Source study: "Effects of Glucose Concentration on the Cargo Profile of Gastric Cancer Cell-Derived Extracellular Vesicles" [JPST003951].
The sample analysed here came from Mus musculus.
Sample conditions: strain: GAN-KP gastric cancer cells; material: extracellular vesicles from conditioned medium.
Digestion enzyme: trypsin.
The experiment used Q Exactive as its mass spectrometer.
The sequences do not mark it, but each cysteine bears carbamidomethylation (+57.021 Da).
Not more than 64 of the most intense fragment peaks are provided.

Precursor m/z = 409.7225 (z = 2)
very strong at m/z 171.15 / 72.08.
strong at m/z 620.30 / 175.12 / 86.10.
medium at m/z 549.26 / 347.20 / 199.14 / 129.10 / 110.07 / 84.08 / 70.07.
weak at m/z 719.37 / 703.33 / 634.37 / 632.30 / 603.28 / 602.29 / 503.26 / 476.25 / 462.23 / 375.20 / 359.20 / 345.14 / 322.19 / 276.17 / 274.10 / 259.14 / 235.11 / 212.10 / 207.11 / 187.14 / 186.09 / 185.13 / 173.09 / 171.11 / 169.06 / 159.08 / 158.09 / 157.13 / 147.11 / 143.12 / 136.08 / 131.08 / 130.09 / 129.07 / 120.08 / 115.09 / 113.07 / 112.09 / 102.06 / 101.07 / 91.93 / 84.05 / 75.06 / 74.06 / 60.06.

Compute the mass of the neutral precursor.
A neutral mass of 817.430 Da follows from (m/z − 1.00728) × 2.

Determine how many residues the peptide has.
Residues: 8.

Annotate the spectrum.
72.08 -> immonium V, 74.06 -> immonium T, 112.09 -> immonium R-NH3, 131.08 -> internal AS-CO, 143.12 -> internal VA-CO, 158.09 -> y(1)-NH3, 159.08 -> internal AS, 171.11 -> internal VA, 171.15 -> a(2), 173.09 -> internal AT, 175.12 -> y(1), 199.14 -> b(2), 259.14 -> y(2)-NH3, 274.10 -> internal ASD, 276.17 -> y(2), 345.14 -> internal ASDA, 347.20 -> y(3), 462.23 -> y(4), 549.26 -> y(5), 602.29 -> y(6)-H2O, 620.30 -> y(6), 719.37 -> y(7)

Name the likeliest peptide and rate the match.
VVASDATR
Estimated probability: 99%

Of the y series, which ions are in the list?
y1, y2, y3, y4, y5, y6 and y7.